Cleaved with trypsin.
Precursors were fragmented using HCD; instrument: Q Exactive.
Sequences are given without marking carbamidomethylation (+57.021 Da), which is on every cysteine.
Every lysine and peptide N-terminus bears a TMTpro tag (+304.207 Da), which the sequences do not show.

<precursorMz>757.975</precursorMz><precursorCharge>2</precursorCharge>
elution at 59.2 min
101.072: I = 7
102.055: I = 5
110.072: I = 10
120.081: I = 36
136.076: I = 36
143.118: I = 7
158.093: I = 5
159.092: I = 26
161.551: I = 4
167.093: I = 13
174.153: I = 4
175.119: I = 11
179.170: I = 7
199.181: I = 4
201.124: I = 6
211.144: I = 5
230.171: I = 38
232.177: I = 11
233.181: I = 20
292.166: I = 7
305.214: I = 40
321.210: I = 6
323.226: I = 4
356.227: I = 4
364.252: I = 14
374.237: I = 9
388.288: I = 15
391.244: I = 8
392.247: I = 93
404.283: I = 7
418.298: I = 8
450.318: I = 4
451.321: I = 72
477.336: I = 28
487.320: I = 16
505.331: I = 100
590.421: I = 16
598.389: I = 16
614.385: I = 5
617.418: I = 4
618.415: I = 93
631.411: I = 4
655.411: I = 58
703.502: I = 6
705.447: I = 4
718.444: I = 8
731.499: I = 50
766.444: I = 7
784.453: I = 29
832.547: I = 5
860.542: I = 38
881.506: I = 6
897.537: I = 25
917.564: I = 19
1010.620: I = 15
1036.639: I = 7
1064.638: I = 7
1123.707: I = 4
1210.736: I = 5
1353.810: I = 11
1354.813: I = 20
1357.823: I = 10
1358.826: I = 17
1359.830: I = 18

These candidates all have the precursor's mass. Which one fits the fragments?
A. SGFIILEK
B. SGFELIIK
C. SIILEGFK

Candidate C, SIILEGFK. b and y ions that find a matching peak: 4 for A, 4 for B and 14 for C.

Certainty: 0.99
Peak annotations:
| m/z | ion |
|---|---|
| 451.321 | y1 |
| 598.389 | y2 |
| 655.411 | y3 |
| 784.453 | y4 |
| 897.537 | y5 |
| 1010.620 | y6 |
| 1123.707 | y7 |
| 392.247 | b1 |
| 505.331 | b2 |
| 618.415 | b3 |
| 731.499 | b4 |
| 860.542 | b5 |
| 917.564 | b6 |
| 1064.638 | b7 |
| 766.444 | y4-H2O |
| 487.320 | b2-H2O |
| 364.252 | a1 |
| 477.336 | a2 |
| 590.421 | a3 |
| 703.502 | a4 |
| 832.547 | a5 |
| 1036.639 | a7 |
| 102.055 | immonium E |
| 120.081 | immonium F |
| 305.214 | whole tag |